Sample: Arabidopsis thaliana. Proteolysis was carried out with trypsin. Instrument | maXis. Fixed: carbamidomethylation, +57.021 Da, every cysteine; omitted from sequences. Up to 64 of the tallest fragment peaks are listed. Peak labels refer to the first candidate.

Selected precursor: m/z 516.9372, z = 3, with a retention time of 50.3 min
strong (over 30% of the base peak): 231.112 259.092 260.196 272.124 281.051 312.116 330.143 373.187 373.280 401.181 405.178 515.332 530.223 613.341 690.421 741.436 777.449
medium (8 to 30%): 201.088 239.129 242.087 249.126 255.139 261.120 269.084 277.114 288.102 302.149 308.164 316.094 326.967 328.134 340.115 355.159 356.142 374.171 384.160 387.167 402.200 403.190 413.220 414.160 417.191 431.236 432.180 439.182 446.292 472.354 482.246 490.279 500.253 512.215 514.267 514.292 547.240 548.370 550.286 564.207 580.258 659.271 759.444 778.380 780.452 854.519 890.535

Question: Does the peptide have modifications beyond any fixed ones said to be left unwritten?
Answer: Yes, record cyclisation to pyroglutamate on the N-terminus.

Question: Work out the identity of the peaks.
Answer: 260.196 y2; 373.280 y3; 472.354 y4; 690.421 y6; 777.449 y7; 890.535 y8; 330.143 b3; 401.181 b4; 530.223 b5; 659.271 b6; 759.444 y7-H2O; 512.215 b5-H2O; 231.112 a2; 302.149 a3; 373.187 a4; 272.124 AAE internal; 405.178 SSMV internal

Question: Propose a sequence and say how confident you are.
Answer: (-17.03)-QFAAEEISSMVLIK
Confidence: firm, 99%
Could also be: n/a